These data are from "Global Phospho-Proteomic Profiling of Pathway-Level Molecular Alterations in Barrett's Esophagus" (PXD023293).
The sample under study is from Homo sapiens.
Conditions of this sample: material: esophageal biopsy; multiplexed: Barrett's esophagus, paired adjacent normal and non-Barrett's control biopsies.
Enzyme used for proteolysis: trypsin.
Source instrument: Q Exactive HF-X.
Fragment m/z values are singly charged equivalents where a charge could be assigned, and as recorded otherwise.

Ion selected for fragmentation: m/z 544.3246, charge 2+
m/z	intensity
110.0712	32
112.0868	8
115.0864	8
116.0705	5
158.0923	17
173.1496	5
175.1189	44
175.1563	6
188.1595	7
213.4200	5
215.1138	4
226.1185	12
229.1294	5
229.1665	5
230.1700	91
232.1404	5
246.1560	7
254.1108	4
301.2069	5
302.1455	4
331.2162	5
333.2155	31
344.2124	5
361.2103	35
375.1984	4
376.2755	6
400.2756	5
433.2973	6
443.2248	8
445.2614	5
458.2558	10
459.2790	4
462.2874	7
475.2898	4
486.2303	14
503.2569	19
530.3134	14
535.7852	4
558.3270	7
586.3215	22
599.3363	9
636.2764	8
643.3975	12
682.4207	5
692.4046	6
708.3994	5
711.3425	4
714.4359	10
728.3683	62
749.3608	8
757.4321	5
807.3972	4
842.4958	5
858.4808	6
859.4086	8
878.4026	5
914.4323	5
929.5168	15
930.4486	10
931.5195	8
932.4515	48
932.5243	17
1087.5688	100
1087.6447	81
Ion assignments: 175.1189 = y1 +R, 246.1560 = y2 +A, 757.4321 = y7, 331.2162 = b1 +(tmt)-T, 459.2790 = b2 +Q, 530.3134 = b3 +A, 643.3975 = b4 +L, 714.4359 = b5 +A, 842.4958 = b6 +Q, 158.0923 = y1-NH3, 229.1294 = y2-NH3, 1087.6447 = precursor, 112.0868 = imm. R-NH3, 230.1700 = whole tag
ID: (tmt)-TQALAQAR [high]
Modified residues: a TMT 6/10/11-plex tag on the N-terminus; Chemical formula: C43[13C]4H83N14[15N]O14; Calculated mass: 1086.6348 Da; Matched intensity: 33%; Bonds covered: 7 of 7; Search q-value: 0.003; Protein: E3 ubiquitin-protein ligase TRIM65 (TRIM65, Q6PJ69); Residues: 207-214; Order taken from the database: none